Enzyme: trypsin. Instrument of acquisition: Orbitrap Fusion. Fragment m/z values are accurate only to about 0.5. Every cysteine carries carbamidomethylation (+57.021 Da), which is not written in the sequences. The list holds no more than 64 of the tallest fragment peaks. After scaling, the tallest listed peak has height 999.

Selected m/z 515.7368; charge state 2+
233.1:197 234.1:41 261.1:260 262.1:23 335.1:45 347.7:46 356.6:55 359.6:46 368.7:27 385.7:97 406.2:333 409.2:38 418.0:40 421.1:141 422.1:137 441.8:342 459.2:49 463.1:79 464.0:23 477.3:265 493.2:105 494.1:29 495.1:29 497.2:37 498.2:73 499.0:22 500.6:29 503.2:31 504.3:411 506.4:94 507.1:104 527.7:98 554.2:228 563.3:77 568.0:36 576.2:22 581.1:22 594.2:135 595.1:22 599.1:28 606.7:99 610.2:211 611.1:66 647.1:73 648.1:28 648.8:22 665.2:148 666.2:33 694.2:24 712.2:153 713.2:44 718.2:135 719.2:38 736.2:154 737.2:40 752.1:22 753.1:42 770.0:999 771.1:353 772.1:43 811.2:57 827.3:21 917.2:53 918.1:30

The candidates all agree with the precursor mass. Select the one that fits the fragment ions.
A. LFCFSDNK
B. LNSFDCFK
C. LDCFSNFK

LFCFSDNK, candidate A.

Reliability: 98%
Identified fragments:
- 463.1: y_4
- 610.2: y_5
- 770.0: y_6
- 385.7: y_6^2+
- 917.2: y_7
- 421.1: b_3
- 568.0: b_4
- 233.1: a_2
- 261.1: y_2 or b_2
- 464.0: y_4 M+1
- 611.1: y_5 M+1
- 771.1: y_6 M+1
- 918.1: y_7 M+1